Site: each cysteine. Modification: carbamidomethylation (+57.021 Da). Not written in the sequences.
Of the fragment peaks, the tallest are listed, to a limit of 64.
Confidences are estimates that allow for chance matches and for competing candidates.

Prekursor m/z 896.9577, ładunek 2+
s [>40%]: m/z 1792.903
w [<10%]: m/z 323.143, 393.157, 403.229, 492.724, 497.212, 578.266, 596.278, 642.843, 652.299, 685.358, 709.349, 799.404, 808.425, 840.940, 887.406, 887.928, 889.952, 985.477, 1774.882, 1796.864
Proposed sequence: NHASSVIVWNPGQQGAK
Certainty: confident
Lower-ranked matches: -
Calculated monoisotopic mass: 1791.9016 Da | Mass error: -0.4 ppm | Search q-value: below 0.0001 | Protein match: Putative glucose-6-phosphate 1-epimerase (Amuc_1261, B2URK1) | Position in protein: 216-232 | Species: Akkermansia muciniphila | Precursor neutral mass: 1791.901 Da | Order taken from the database: N1-A3, P11-Q13, Q14-K17
Labelled peaks: 323.143 is b3 | 393.157 is b4-NH3 | 403.229 is y4 | 497.212 is b5 | 578.266 is b6-H2O | 596.278 is b6 | 685.358 is y7 | 709.349 is b7 | 799.404 is y8 | 808.425 is b8 | 985.477 is y9 | 1792.903 is parent

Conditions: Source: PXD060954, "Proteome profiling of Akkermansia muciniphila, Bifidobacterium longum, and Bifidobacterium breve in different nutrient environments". In terms of species, the sample is from Akkermansia muciniphila ATCC BAA-835. enzyme=trypsin. The peptides were measured on timsTOF Pro.